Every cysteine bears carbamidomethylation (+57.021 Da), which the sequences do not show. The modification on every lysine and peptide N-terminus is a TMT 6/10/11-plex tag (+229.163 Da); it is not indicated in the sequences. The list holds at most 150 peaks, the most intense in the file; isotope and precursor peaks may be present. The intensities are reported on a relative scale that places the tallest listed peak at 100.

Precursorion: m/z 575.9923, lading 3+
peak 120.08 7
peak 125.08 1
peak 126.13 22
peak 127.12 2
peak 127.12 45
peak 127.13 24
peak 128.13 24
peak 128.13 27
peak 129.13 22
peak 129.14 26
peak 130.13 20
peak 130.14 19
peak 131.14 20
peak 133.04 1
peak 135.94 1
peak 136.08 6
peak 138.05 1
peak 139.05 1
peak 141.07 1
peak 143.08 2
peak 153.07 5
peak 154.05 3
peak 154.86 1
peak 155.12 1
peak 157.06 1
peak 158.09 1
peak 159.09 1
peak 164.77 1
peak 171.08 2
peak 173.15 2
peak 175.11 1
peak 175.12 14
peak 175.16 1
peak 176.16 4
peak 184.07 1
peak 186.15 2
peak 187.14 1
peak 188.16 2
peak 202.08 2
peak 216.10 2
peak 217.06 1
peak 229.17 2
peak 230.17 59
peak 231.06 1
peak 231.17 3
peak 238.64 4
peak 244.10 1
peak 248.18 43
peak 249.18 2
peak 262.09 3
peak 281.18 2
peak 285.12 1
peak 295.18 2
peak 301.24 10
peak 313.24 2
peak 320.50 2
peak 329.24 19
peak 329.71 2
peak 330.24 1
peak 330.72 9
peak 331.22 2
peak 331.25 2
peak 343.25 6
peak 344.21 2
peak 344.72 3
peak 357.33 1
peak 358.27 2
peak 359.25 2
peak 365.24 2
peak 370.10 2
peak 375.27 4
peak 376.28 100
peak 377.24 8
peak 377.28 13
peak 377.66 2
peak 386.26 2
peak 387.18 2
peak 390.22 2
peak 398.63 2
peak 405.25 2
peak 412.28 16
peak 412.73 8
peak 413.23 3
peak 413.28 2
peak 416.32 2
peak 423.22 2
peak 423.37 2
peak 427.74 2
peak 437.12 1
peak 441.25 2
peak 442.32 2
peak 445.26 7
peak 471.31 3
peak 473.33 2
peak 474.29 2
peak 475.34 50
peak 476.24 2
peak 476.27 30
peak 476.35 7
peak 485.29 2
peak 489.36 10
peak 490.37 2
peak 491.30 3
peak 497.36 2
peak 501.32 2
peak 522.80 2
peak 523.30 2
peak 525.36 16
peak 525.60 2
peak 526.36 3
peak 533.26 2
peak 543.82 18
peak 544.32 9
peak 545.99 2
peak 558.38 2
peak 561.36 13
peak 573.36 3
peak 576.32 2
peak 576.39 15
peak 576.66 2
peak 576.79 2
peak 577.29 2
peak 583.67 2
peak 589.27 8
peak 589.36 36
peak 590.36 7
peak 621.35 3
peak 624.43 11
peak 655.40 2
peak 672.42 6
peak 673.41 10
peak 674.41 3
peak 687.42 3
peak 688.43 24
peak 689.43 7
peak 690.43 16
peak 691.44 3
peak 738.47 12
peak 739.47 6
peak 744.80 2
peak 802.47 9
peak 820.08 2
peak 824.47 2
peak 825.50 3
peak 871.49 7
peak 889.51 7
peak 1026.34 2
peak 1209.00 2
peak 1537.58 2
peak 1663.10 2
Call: VM[+15.9949]LVNSM[+15.9949]NTVK 0.99
Elemental formula: C68[13C]8H134N16[15N]2O22S2 | Precursor mass error: -1.2 ppm | Explained intensity: 70% | Backbone bonds with an ion: 9 of 10 | Protein: Vinculin (VCL, P18206) | Protein's organism: Homo sapiens | Neutral mass: 1724.955 Da | Residues the ladder does not order: N8-T9
Fragment matches: 126.13: reporter ion | 127.12: reporter ion | 127.12: reporter ion | 127.13: reporter ion | 128.13: reporter ion | 128.13: reporter ion | 129.13: reporter ion | 129.14: reporter ion | 130.13: reporter ion | 130.14: reporter ion | 131.14: reporter ion | 184.07: internal NS-H2O | 202.08: internal NS | 216.10: internal NT | 230.17: intact tag | 231.17: intact tag M+1 | 262.09: internal M[+15.9949]N | 301.24: a1+ | 329.24: b1+ | 330.24: b1+ M+1 | 358.27: y1-H2O+ | 359.25: y1-NH3+ | 376.28: y1+ | 377.28: y1+ M+1 | 412.28: b2-CH4SO+ | 413.28: b2-CH4SO+ M+1 | 475.34: y2+ | 476.27: b2+ | 476.35: y2+ M+1 | 525.36: b3-CH4SO+ | 526.36: b3-CH4SO+ M+1 | 558.38: y3-H2O+ | 561.36: a3+ | 589.36: b3+ | 590.36: b3+ M+1 | 624.43: b4-CH4SO+ | 672.42: y4-H2O+ | 673.41: y4-NH3+ | 674.41: y4-NH3+ M+1 | 688.43: b4+ | 689.43: b4+ M+1 | 690.43: y4+ | 691.44: y4+ M+1 | 738.47: b5-CH4SO+ | 739.47: b5-CH4SO+ M+1 | 802.47: b5+ | 825.50: b6-CH4SO+ | 871.49: b6-H2O+ | 889.51: b6+

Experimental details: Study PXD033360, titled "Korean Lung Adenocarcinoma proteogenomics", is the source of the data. This sample is of Homo sapiens origin. The digestion used trypsin. Instrument: Q Exactive; fragmentation: HCD.